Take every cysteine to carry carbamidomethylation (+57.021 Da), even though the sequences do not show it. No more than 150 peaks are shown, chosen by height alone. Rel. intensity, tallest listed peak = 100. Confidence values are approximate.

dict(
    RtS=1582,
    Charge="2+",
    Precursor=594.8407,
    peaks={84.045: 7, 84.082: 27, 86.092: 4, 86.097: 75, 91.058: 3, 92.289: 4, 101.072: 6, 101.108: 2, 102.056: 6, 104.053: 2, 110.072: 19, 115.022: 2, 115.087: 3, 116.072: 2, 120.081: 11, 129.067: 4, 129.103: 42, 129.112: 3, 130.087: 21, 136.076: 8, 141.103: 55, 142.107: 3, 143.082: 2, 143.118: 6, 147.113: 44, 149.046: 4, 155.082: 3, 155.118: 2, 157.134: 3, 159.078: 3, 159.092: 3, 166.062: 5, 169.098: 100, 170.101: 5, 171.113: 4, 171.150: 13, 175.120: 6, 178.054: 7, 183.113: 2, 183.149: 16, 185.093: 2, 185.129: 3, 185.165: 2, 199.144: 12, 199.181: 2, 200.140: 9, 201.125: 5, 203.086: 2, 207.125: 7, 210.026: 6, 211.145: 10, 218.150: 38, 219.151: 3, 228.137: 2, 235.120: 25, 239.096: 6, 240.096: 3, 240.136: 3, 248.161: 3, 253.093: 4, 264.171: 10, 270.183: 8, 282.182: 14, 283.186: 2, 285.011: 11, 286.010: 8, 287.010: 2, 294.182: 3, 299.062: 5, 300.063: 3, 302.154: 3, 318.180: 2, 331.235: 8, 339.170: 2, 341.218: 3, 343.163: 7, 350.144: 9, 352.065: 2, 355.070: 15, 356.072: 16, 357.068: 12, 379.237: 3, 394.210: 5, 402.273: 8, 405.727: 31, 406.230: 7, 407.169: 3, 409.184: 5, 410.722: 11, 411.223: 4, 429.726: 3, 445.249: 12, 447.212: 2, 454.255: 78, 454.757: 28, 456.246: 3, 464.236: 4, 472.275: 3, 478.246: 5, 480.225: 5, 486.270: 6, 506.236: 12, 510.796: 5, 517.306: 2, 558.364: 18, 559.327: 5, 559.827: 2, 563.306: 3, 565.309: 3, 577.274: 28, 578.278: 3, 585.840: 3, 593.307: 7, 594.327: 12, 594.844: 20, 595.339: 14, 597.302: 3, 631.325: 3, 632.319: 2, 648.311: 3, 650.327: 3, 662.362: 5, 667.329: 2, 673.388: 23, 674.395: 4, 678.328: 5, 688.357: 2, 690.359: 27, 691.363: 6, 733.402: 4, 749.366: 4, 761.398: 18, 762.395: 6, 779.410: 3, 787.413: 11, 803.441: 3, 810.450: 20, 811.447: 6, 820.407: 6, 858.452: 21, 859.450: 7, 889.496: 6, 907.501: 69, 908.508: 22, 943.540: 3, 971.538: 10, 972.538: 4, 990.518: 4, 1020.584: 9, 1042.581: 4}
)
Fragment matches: y1 (147.113); y2 (218.150); y3 (331.235); y4 (402.273); y6 (558.364); y7 (673.388); y8 (810.450); y8++ (405.727); y9 (907.501); y9++ (454.255); y10 (1020.584); y10++ (510.796); y11++ (559.327); b2 (169.098); b3 (282.182); b4 (379.237); b6 (631.325); b8 (787.413); b8++ (394.210); b9 (858.452); b9++ (429.726); b10 (971.538); b10++ (486.270); b11 (1042.581); y1-H2O (129.103); y1-NH3 (130.087); y2-H2O (200.140); y2-NH3 (201.125); y9-H2O (889.496); y9-H2O++ (445.249); b3-H2O (264.171); a2 (141.103); a10 (943.540); prec-H2O++ (585.840); prec++ (594.844); int VA-CO (143.118); int AI-CO (157.134); int VA (171.113); int PL-CO (183.149); int AI (185.129); int PH-CO (207.125); int PL (211.145); int GVA (228.137); int PH (235.120); int HD (253.093); int GVAI (341.218); int DGVA (343.163); int PHD (350.144); int PHDG (407.169); int HDGV (409.184); int PHDGV (506.236); int PHDGVA (577.274); imm(K-NH3) (84.082); imm(L/I) (86.097); imm(K) (101.108); imm(H) (110.072); a2 13C (142.107); b2 13C (170.101); y2 13C (219.151); b3 13C (283.186); y8++ 13C (406.230); y9++ 13C (454.757); y11++ 13C (559.827); int PHDGVA 13C (578.278); y7 13C (674.395); y8 13C (811.447); b9 13C (859.450); y9 13C (908.508); b10 13C (972.538)
Hits:
* APLPHDGVAIAK [99%]
PTMs: none | Molecular formula: C54H89N15O15 | Calculated monoisotopic mass: 1187.6663 Da | Precursor error: +0.5 ppm | Cleavages seen: 10 of 11 | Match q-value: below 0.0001 | Stretches of unproven order: G7-V8

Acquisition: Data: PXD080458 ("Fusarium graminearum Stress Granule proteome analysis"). The sample was taken from Fusarium graminearum. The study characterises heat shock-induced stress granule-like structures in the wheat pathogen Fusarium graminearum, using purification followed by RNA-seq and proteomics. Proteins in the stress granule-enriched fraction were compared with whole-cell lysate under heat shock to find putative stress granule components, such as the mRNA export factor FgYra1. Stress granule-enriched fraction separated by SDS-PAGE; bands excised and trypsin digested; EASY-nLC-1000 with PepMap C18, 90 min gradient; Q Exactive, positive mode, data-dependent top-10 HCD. Experimental condition: extract: stress granule-enriched fraction. Cleaved with trypsin. MS used: Q Exactive.